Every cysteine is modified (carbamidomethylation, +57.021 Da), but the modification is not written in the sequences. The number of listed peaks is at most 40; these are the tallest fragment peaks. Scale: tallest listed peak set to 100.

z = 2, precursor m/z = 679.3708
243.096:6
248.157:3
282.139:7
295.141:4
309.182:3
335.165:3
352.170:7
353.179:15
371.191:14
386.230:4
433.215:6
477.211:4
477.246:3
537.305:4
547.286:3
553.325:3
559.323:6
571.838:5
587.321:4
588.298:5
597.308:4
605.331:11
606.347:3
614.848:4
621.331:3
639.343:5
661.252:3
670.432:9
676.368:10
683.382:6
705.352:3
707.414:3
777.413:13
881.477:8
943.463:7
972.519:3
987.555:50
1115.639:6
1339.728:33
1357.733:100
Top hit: [Delta:H(2)C(2)]-ESKPLTAQQTTK
ID confidence: 50%
Lower-ranked matches: none
Measured neutral mass: 1356.727 Da
Labelled peaks:
243.10  b2
248.16  y2
353.18  b3-H2O
371.19  b3
547.29  b10-NH3^2
587.32  y5-H2O
588.30  y5-NH3
597.31  b11-H2O^2
605.33  y5
676.37  y6
777.41  y7
881.48  b8
987.56  y9
1115.64  y10
1357.73  precursor

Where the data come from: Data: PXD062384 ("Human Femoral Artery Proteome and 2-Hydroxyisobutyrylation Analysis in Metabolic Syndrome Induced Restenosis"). This one is from Homo sapiens. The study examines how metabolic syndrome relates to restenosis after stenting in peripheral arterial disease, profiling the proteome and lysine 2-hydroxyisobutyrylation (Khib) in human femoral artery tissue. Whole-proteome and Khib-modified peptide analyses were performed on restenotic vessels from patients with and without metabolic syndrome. The protein sample was treated with trypsin for digestion. Measurements were performed with timsTOF Pro as the instrument. Fragment m/z values are singly charged equivalents where a charge could be assigned, and as recorded otherwise.